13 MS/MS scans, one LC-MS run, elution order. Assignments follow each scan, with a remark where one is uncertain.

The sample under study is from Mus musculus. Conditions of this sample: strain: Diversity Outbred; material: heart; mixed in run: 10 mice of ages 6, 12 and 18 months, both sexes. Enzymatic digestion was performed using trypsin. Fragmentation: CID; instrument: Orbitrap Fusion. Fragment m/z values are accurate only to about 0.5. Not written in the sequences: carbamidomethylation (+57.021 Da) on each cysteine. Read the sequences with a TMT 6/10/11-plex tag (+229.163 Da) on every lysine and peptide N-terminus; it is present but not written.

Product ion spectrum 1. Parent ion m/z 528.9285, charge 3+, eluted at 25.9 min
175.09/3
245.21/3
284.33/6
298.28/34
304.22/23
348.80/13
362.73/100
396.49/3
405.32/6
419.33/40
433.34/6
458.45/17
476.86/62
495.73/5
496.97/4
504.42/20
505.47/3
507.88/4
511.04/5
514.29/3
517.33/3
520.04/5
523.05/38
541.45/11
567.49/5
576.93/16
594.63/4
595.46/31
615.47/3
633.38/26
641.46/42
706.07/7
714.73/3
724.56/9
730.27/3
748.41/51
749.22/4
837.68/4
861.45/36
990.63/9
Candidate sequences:
  VQ(deam)HELDEAEER, probability 0.98
Calculated monoisotopic mass: 1583.7630 Da | Explained intensity: 90% | Neutral mass: 1583.764 Da
Matched peaks:
175.09,y1
304.22,y2
433.34,y3
504.42,y4
633.38,y5
748.41,y6
861.45,y7
990.63,y8
495.73,y8++
458.45,b2
595.46,b3
298.28,b3++
724.56,b4
362.73,b4++
837.68,b5
419.33,b5++
476.86,b6++
541.45,b7++
576.93,b8++
641.46,b9++
706.07,b10++
615.47,y5-H2O
567.49,a3
523.05,precursor-H2O+++
505.47,y4 13C
749.22,y6 13C

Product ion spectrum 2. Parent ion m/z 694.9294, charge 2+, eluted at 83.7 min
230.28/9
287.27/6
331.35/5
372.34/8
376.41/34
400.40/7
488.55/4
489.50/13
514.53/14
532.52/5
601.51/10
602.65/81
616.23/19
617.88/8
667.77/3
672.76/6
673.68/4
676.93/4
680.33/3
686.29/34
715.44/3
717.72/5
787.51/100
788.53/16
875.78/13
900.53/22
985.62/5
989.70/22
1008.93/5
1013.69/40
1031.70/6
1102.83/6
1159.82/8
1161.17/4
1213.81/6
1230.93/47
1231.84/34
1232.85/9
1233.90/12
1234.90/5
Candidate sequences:
  GLNSADLLK, probability 0.99
Calculated monoisotopic mass: 1387.8441 Da | Explained intensity: 65% | Neutral mass: 1387.844 Da | Termini: one end was not made by the enzyme
Matched peaks:
376.41,y1
489.50,y2
602.65,y3
717.72,y4
875.78,y6
989.70,y7
1102.83,y8
287.27,b1
400.40,b2
514.53,b3
601.51,b4
787.51,b6
900.53,b7
1013.69,b8
372.34,a2
985.62,a8
686.29,precursor-H2O++

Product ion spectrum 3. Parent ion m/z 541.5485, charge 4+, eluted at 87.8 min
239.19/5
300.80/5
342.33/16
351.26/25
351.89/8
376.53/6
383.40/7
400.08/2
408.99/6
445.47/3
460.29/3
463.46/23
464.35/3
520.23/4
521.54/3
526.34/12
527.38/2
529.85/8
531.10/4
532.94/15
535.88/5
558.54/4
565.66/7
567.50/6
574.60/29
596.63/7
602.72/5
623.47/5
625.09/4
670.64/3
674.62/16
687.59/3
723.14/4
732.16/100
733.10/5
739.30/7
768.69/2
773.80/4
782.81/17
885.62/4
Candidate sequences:
  ETNLESLPLVDTHSK, carrying a sodium ion in place of a proton (+21.982 Da) at an undetermined site, probability 0.90
From protein: Vimentin (Vim, P20152) | Protein positions: 425-439 | Neutral mass: 2162.165 Da
Matched peaks:
376.53,y1
463.46,y2
674.62,y10++
739.30,y11++
687.59,b4
732.16,b11++
782.81,b12++
445.47,y2-H2O
670.64,b4-NH3
351.26,y7+++ or y4++
574.60,y8++ or b3
464.35,y2 13C

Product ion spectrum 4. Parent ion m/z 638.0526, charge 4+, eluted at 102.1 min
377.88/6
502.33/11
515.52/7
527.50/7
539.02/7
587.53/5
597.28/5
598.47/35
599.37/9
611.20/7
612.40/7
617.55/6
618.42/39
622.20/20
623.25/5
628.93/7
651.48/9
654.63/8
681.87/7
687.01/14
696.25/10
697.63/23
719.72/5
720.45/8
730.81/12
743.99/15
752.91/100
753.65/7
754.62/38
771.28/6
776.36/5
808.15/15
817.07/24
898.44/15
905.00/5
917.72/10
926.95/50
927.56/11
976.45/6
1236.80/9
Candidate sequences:
  IPSAVGYQPTLATDMGTM(ox)QER with a calcium ion in place of two protons (+37.947 Da) (unlocalised), probability 0.25
  IPSAVGYQPTLATDM(ox)GTMQER and a calcium ion in place of two protons (+37.947 Da), position not fixed by the fragments, probability 0.15
The fragments leave the site open.
Neutral mass: 2548.181 Da
Matched peaks under the best match:
597.28,y10++
752.91,y13++
817.07,y14++
898.44,y15++
926.95,y16++
976.45,y17++
527.50,b3
598.47,b4
697.63,b5
754.62,b6
377.88,b6++
917.72,b7
720.45,y6-NH3
743.99,y13-H2O++
808.15,y14-H2O++
599.37,b4 13C

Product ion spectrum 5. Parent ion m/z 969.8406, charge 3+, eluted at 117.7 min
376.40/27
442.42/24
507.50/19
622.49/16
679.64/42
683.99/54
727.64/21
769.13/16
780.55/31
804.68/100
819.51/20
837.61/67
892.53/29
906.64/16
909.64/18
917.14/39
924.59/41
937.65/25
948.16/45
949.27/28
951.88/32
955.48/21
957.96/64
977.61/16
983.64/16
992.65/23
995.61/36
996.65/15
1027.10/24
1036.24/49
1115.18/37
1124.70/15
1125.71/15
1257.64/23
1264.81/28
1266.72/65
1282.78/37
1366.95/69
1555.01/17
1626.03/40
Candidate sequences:
  VIPAADLSEQISTAGTEASGTGN(deam)MK, probability 0.95
Calculated monoisotopic mass: 2906.4949 Da | Explained intensity: 74% | Neutral mass: 2906.500 Da
Matched peaks:
376.40,y1
507.50,y2
622.49,y3
679.64,y4
780.55,y5
837.61,y6
924.59,y7
995.61,y8
1124.70,y9
1282.78,y11
442.42,b2
909.64,b7
1125.71,b9
1366.95,b11
683.99,b11++
727.64,b12++
1555.01,b13
1626.03,b14
992.65,b18++
1036.24,b19++
1115.18,b21++
1266.72,b24++
906.64,y7-H2O
977.61,y8-H2O
1264.81,y11-H2O
769.13,b13-H2O++
804.68,b14-H2O++
983.64,b18-H2O++
1027.10,b19-H2O++

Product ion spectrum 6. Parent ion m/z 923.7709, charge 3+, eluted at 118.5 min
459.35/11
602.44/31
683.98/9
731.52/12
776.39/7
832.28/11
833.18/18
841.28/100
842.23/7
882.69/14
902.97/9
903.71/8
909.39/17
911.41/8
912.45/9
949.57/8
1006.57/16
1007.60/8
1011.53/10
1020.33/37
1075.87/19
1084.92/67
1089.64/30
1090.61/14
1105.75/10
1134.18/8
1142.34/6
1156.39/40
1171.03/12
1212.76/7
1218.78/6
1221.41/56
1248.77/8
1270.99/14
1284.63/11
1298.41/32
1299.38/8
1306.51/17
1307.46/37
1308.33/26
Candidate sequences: none found
Neutral mass: 2768.291 Da

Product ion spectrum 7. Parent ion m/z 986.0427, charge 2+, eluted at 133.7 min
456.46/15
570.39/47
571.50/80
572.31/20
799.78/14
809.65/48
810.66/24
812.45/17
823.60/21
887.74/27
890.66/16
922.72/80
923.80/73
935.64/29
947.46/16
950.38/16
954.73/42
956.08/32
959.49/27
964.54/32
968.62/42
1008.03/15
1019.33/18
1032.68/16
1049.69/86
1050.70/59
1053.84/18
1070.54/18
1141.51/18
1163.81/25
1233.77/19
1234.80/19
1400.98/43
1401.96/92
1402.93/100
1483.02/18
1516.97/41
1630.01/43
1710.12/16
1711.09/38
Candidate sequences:
  ILNPAAIPEGQ(deam)FIDSR, probability 0.85
Calculated monoisotopic mass: 1970.0676 Da | Explained intensity: 46% | Neutral mass: 1970.071 Da
Matched peaks:
823.60,y7
1049.69,y9
1233.77,y11
1401.96,y13
456.46,b2
570.39,b3
809.65,b6
922.72,b7
1710.12,b14
935.64,y8-NH3
1032.68,y9-NH3
810.66,b6 13C
1050.70,y9 13C
1402.93,y13 13C

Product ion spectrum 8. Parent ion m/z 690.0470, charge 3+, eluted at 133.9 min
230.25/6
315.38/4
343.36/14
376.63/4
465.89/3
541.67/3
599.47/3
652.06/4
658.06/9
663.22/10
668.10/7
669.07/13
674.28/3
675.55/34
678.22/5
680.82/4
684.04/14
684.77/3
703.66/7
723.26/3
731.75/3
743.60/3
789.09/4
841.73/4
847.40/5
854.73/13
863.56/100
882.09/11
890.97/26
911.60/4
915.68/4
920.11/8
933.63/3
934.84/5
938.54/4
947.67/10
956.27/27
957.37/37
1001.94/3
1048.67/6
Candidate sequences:
  LPTTTFIGGPENTLSLR + a sodium ion in place of a proton (+21.982 Da) (site open), probability 0.40
Neutral mass: 2067.119 Da
Matched peaks:
703.66,y6
854.73,y7
863.56,y16++
343.36,b1
541.67,b3
743.60,b5
947.67,b16++
731.75,b12-H2O++
882.09,b15-H2O++
315.38,a1
890.97,b6 or b15++

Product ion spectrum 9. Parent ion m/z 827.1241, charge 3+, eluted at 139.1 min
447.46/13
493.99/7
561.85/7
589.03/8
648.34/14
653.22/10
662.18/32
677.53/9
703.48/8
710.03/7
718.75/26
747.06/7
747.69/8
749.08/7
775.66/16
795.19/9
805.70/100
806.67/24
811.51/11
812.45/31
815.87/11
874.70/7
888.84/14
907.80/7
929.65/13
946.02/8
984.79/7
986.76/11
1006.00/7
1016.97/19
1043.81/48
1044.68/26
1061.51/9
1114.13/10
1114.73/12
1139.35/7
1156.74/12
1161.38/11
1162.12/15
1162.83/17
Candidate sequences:
  EFRLPTTTFIGGPENTLSLR selected as M+1, probability 0.85
Calculated monoisotopic mass: 2477.3481 Da | Explained intensity: 36% | From protein: 2-oxoglutarate dehydrogenase-like, mitochondrial (Ogdhl, E9Q7L0) | Protein positions: 191-210 | Neutral mass: 2478.350 Da (M+1 peak)
Matched peaks:
703.48,y6
929.65,y8
986.76,y9
493.99,y9++
1043.81,y10
1156.74,y11
662.18,b9++
718.75,b10++
747.06,b11++
888.84,b14++
795.19,y15-H2O++
775.66,b4 or b12++
1044.68,y10 13C

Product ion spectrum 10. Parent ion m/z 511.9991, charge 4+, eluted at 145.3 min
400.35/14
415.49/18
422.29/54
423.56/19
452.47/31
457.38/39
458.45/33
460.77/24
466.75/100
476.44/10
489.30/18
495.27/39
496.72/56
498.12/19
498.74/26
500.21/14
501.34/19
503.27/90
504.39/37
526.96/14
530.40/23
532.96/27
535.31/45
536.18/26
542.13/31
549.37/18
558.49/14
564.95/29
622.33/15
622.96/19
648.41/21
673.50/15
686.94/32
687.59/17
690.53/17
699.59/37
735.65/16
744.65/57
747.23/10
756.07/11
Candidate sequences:
  GLGTDEDSLIEIICSR with a calcium ion in place of two protons (+37.947 Da); the site is not settled, probability 0.90
From protein: Annexin A2 (Anxa2, P07356) | Protein positions: 120-135 | Neutral mass: 2043.967 Da
Matched peaks:
422.29,y3
535.31,y4
648.41,y5
564.95,y9++
622.33,y10++
686.94,y11++
744.65,y12++
400.35,b2
457.38,b3
558.49,b4
673.50,b5
699.59,b11++
756.07,b12++

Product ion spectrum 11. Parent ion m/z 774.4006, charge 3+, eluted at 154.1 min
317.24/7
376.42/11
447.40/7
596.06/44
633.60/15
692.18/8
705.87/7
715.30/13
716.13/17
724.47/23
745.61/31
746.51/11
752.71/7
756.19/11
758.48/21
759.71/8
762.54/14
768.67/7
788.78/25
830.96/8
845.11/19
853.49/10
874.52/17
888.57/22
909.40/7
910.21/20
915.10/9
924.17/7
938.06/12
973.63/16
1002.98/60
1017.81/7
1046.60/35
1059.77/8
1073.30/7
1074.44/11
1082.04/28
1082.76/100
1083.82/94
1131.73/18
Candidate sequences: no reliable match
Neutral mass: 2320.180 Da

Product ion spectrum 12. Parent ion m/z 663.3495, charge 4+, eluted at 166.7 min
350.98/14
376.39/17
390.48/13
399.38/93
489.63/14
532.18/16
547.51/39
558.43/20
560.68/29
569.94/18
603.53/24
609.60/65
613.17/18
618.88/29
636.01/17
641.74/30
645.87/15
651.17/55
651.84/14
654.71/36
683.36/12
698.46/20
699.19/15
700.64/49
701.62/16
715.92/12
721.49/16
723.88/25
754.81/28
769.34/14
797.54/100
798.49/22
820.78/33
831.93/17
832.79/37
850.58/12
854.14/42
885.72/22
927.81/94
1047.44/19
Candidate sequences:
  CPAPNLEGGPSVFIFPPNIK plus a calcium ion in place of two protons (+37.947 Da), site not determined, probability 0.40
Neutral mass: 2649.369 Da
Matched peaks:
376.39,y1
489.63,y2
603.53,y3
700.64,y4
350.98,y4++
399.38,y5++
1047.44,y17++
558.43,b3
769.34,b5
723.88,b12++
854.14,b14++
927.81,b15++
797.54,y5 or b13++
701.62,y4 13C

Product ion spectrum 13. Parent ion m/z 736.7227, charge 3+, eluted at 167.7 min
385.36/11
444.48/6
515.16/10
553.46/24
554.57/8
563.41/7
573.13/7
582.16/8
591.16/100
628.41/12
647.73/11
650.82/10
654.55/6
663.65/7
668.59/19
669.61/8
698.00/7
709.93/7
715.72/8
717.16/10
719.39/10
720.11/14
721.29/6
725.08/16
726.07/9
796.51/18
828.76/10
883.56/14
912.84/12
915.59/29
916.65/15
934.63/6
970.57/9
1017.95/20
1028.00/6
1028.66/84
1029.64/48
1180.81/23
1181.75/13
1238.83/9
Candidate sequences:
  EFFN(deam)FLPLSSQDPAPIR, probability 0.80
Neutral mass: 2207.146 Da
Matched peaks:
385.36,y3
553.46,y5
668.59,y6
796.51,y7
883.56,y8
970.57,y9
1180.81,y11
591.16,y11++
647.73,y12++
915.59,b5
1028.66,b6
563.41,b7++
1238.83,b8
663.65,b9++
828.76,b12++
912.84,b14++
1017.95,b16++
582.16,y11-H2O++
654.55,b9-H2O++
698.00,b10-H2O++
554.57,y5 13C
669.61,y6 13C
916.65,b5 13C
1029.64,b6 13C
1181.75,y11 13C